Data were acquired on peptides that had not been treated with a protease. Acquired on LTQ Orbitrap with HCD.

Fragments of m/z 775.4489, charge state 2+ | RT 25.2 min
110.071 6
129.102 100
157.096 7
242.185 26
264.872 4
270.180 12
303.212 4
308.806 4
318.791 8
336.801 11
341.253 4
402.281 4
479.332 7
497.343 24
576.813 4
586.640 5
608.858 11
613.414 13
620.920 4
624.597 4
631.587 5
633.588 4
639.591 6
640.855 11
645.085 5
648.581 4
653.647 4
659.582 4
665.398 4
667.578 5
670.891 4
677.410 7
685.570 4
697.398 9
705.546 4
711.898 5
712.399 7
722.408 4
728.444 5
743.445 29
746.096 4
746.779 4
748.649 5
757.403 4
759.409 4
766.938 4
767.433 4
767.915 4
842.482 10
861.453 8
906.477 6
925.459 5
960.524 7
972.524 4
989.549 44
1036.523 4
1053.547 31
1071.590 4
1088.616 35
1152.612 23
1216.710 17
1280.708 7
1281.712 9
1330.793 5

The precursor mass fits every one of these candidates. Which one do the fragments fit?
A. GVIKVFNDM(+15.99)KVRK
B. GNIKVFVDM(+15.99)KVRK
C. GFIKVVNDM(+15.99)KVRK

A fits best. The number of matched b and y ions is 13 for A, 3 for B and 4 for C.

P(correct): 0.99
Peak identities:
m/z 303.21: y2
m/z 402.28: y3
m/z 677.41: y5
m/z 906.48: y7
m/z 1053.55: y8
m/z 1152.61: y9
m/z 576.81: y9^2
m/z 1280.71: y10
m/z 640.86: y10^2
m/z 697.40: y11^2
m/z 157.10: b2
m/z 270.18: b3
m/z 497.34: b5
m/z 613.41: y5-64
m/z 842.48: y7-64
m/z 989.55: y8-64
m/z 1036.52: y8-17
m/z 1088.62: y9-64
m/z 1216.71: y10-64
m/z 608.86: y10-64^2
m/z 665.40: y11-64^2
m/z 479.33: b5-18
m/z 129.10: a2
m/z 242.19: a3
m/z 743.45: prec-64^2
m/z 766.94: prec-17^2
m/z 341.25: internal VIK
m/z 767.43: prec-17^2 isotope
m/z 1281.71: y10 isotope